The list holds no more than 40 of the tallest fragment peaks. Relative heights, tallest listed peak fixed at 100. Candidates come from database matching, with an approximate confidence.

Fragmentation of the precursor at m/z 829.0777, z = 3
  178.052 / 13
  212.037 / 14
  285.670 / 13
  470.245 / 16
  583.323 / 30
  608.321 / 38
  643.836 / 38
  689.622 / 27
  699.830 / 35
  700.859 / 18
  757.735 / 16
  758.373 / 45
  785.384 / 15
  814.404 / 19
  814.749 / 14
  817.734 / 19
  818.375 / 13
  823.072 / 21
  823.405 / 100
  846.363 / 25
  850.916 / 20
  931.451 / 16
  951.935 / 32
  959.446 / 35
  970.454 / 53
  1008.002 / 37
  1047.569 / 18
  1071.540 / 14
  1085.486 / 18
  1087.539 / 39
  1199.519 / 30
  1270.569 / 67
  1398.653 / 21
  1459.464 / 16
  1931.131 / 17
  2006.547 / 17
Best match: no confident match

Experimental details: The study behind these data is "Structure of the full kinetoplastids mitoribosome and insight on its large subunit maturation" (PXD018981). Organisms in this study: Leishmania tarentolae and Trypanosoma cruzi cruzi. Acquisition instrument: Q Exactive.